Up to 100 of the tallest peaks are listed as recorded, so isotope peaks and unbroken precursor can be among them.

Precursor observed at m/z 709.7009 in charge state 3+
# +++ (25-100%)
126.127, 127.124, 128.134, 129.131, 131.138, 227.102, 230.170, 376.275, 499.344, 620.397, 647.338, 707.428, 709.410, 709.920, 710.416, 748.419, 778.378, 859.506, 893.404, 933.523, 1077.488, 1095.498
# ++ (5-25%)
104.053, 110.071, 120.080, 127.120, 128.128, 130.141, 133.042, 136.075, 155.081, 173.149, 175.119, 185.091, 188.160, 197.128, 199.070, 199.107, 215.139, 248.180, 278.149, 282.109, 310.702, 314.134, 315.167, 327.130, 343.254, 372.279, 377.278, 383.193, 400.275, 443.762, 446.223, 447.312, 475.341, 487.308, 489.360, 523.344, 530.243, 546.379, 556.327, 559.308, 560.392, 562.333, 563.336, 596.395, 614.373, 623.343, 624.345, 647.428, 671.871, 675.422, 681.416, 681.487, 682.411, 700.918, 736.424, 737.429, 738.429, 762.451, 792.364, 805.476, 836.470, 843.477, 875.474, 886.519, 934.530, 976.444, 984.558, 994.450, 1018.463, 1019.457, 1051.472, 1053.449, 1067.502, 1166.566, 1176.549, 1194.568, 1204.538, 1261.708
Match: [TMT6plex]-GISC[Carbamidomethyl]MN[Deamidated]TTVPESPFK[TMT6plex] (confidence 99%)
Modifications: a TMT 6/10/11-plex tag on the N-terminus, carbamidomethylation on C4, deamidation on N6 and a TMT 6/10/11-plex tag on K15 | Precursor error: +0.7 ppm | Share of listed intensity explained: 59% | From protein: inorganic diphosphatase (PPA1, A0ABI7YW96) | Species: Felis catus | Observed mass: 2126.081 Da
Ion assignments: 104.053 M immonium | 120.080 F immonium | 126.127 reporter | 127.120 reporter | 127.124 reporter | 128.128 reporter | 128.134 reporter | 129.131 reporter | 130.141 reporter | 131.138 reporter | 133.042 C(cam) immonium | 185.091 internal SP | 197.128 internal VP | 199.107 internal PE-CO | 227.102 internal PE | 230.170 intact tag | 310.702 y3++ | 314.134 internal PES | 372.279 a2 | 376.275 y1 | 377.278 y1 M+1 | 400.275 b2 | 487.308 b3 | 523.344 y2 | 620.397 y3 | 647.338 b4 | 707.428 y4 | 778.378 b5 | 836.470 y5 | 893.404 b6 | 933.523 y6 | 934.530 y6 M+1 | 976.444 b7-H2O | 994.450 b7 | 1067.502 a8 | 1077.488 b8-H2O | 1095.498 b8 | 1166.566 a9 | 1176.549 b9-H2O | 1194.568 b9

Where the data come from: Sampled organism(s): Felis catus. Conditions of this sample: material: kidney cortex. The digest was prepared with trypsin. MS/MS acquired on Orbitrap Fusion Lumos.